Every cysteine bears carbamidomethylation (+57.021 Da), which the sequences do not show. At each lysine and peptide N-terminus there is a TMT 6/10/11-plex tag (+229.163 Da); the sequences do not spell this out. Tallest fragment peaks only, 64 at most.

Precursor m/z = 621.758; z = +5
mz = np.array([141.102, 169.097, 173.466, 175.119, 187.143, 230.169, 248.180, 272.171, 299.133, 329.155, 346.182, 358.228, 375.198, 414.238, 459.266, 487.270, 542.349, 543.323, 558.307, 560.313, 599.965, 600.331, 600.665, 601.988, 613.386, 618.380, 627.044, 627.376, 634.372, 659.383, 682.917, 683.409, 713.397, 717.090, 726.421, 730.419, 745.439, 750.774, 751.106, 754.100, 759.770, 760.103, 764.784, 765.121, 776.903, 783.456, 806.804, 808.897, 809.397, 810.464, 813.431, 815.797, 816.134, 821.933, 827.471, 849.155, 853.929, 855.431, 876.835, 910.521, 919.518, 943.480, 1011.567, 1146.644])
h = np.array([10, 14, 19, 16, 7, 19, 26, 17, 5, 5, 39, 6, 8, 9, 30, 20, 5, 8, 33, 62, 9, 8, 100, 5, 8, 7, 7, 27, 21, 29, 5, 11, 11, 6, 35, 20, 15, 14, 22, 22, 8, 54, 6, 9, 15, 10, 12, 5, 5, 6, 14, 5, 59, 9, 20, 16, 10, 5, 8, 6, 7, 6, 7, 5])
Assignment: QEAPASPKPASKPAETPAVTLGNR
Confidence in the match: firm
PTMs: only the fixed ones; Formula: C128[13C]12H233N34[15N]3O41; Monoisotopic mass: 3103.7598 Da; Cleavages seen: 15 of 23; Protein match: dihydrolipoyllysine-residue succinyltransferase (CTHT_0048180, G0SAX9); Residues: 164-187; Precursor neutral mass: 3103.754 Da
Annotation:
141.102  int AP-CO
169.097  int AP
175.119  y1
230.169  whole tag
329.155  y3-NH3
346.182  y3
358.228  b1
414.238  y8++
459.266  y4
487.270  b2
542.349  int SPK
558.307  b3
560.313  y5
613.386  int ASPK
627.376  b12+++
634.372  b8++
659.383  y6
683.409  b14+++
713.397  y7-NH3
726.421  b15+++
730.419  y7
760.103  b16+++
764.784  y18+++
765.121  y18+++ iso1
813.431  b6
816.134  b18+++
827.471  y8
849.155  b19+++
919.518  y16++

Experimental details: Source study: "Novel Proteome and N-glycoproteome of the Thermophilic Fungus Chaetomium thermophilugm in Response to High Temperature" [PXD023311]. Organism of origin: Thermochaetoides thermophila. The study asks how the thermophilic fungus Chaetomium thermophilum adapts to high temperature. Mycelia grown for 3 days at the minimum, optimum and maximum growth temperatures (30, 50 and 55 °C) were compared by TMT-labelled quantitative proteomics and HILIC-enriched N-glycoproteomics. Sample details: strain: CGMCC 3.17990; material: mycelium; medium: CCM medium; time: 3 days growth; temperature: 30, 50 and 55 °C mixed in one TMT set; fraction: 11. The sample was digested using trypsin. Spectra were acquired by HCD fragmentation; the instrument was Q Exactive Plus.